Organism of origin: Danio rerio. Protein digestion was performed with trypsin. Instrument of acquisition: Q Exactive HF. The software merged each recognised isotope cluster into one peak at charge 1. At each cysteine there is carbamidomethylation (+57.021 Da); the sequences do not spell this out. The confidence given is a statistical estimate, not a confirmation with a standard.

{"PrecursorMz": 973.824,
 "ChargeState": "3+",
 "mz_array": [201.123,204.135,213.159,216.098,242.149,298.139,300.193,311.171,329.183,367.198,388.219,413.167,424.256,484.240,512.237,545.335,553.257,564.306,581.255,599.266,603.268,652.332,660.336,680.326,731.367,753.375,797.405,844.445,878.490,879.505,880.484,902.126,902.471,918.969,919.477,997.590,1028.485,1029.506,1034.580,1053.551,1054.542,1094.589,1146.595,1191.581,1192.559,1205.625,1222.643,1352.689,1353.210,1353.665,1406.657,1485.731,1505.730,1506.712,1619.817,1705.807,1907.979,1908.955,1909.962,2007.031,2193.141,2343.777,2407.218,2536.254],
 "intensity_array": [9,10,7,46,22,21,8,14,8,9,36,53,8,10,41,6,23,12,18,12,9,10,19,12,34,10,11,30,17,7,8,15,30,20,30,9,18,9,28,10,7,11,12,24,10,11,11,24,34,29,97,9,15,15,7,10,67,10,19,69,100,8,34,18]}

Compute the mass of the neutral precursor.
The value is 2918.450 Da, the product of (m/z − 1.00728) and 3.

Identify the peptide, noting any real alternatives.
SQPAEDVSVVAWNSQVQHILASANPSGK (0.99)

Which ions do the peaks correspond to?
204.135 (y2), 216.098 (b2), 298.139 (int(PAE)), 388.219 (y4), 413.167 (int(PAED)), 512.237 (int(PAEDV)), 599.266 (int(PAEDVS)), 660.336 (y7), 731.367 (y8), 844.445 (y9), 902.126 (y26³⁺), 918.969 (y17²⁺), 919.477 (y17²⁺ 13C), 1029.506 (b19-H2O²⁺), 1053.551 (y20²⁺), 1094.589 (y11), 1146.595 (y22²⁺), 1205.625 (y12-NH3), 1222.643 (y12), 1352.689 (y26²⁺), 1907.979 (y18), 2007.031 (y19), 2193.141 (y21), 2407.218 (y23), 2536.254 (y24)